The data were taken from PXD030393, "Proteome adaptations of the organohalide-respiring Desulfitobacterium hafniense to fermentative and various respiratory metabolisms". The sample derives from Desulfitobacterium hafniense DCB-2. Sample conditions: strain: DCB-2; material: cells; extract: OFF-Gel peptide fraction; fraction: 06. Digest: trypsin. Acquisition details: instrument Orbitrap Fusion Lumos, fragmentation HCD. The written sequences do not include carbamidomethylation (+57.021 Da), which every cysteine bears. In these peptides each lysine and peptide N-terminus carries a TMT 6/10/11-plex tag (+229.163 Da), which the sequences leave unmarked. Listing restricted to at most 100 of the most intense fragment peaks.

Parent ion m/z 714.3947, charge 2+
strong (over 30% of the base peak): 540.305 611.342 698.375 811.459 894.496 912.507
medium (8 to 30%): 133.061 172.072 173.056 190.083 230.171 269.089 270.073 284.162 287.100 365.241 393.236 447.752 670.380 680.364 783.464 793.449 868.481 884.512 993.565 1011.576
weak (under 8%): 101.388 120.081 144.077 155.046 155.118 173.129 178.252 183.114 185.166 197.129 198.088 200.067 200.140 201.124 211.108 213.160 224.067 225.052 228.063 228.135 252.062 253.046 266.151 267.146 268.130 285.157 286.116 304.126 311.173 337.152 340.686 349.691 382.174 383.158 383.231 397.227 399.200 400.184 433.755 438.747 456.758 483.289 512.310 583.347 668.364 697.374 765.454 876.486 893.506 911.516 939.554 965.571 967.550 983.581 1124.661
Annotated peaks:
  133.061 y1 +N
  190.083 y2 +G
  304.126 y3 +N
  393.236 b1 +Y
  540.305 b2 +F
  611.342 b3 +A
  698.375 b4 +S
  811.459 b5 +L
  912.507 b6 +T
  1011.576 b7 +V
  1124.661 b8 +I
  172.072 y2-H2O
  173.056 y2-NH3
  286.116 y3-H2O
  287.100 y3-NH3
  399.200 y4-H2O
  400.184 y4-NH3
  680.364 b4-H2O
  793.449 b5-H2O
  894.496 b6-H2O
  993.565 b7-H2O
  365.241 a1
  512.310 a2
  583.347 a3
  670.380 a4
  783.464 a5
  884.512 a6
  983.581 a7
  173.129 SL-CO internal
  183.114 SL-H2O internal
  185.166 VI-CO internal
  200.140 IN-CO internal
  201.124 SL internal
  213.160 VI internal
  228.135 IN internal
  285.157 ING internal
  120.081 imm. F
  230.171 tag ion
ID: YFASLTVINGN
Confidence: very strong
Modified residues: only the fixed ones
Formula: C63[13C]4H103N14[15N]O19
Calculated mass: 1426.7659 Da
Bonds covered: 10 of 10
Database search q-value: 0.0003
Protein's organism: Desulfitobacterium hafniense
Precursor neutral mass: 1426.775 Da
Cleavage: one end was not made by the enzyme
Order not shown by the fragments: none